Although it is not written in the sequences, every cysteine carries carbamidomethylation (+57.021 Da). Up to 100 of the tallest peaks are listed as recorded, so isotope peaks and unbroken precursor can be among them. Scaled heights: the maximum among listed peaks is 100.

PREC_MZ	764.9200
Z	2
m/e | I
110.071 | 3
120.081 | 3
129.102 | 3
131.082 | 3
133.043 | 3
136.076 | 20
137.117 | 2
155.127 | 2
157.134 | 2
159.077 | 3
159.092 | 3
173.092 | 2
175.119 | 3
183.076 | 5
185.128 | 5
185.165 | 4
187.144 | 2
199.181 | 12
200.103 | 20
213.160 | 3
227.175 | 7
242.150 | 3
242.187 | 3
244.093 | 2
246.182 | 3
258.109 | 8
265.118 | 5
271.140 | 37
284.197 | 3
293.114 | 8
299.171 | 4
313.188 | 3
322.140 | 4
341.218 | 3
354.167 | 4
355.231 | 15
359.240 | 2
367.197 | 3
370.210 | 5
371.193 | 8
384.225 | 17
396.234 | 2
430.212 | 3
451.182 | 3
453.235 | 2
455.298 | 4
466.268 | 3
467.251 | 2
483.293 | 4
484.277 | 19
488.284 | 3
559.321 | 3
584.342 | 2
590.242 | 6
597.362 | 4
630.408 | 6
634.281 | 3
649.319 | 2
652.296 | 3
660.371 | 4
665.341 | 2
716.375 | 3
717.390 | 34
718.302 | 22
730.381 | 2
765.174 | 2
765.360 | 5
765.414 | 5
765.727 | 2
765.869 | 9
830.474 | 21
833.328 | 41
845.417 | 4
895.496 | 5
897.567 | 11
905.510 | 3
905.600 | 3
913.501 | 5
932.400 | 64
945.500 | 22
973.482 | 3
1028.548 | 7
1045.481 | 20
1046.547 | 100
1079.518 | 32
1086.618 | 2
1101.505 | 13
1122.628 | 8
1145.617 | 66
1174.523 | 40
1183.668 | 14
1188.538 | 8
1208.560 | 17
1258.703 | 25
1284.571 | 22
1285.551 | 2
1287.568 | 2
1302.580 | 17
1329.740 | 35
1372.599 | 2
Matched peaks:
131.082	int GT-CO
157.134	int AL-CO
159.077	int GT
173.092	int TA
175.119	y1
183.076	b2-NH3
185.128	int AL
185.165	int LV-CO
200.103	b2
213.160	int LV
271.140	b3
284.197	int ALV
313.188	int QAL
359.240	y3
367.197	b4-NH3
384.225	b4
455.298	a5
466.268	b5-NH3
483.293	b5
488.284	y4
559.321	y5
584.342	b6
660.371	y6
717.390	y7
830.474	y8
945.500	y9
1046.547	y10
1145.617	y11
1258.703	y12
1329.740	y13
Best candidate: AQALVTDLGTAELAR (confidence 0.99)
Modifications: none | Molecular formula: C65H113N19O23 | Calculated monoisotopic mass: 1527.8257 Da | Explained intensity: 43% | Precursor neutral mass: 1527.825 Da | Residues the ladder does not order: A1-Q2, L13-A14

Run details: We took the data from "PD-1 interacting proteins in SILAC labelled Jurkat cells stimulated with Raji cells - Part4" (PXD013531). The sample under study is from Homo sapiens. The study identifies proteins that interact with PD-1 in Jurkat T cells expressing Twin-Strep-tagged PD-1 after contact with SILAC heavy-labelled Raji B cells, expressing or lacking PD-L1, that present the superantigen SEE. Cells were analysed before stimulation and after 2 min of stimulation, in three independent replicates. Conditions of this sample: strain: Jurkat T cells with heavy-labelled Raji B cells; material: PD-1-OST affinity-purified complexes from cell lysate; extract: Strep-Tactin affinity purification. For digestion, trypsin was used. The peptides were measured on Orbitrap Fusion Lumos. Processing: isotope clusters collapsed and converted to charge 1; other peaks left as measured.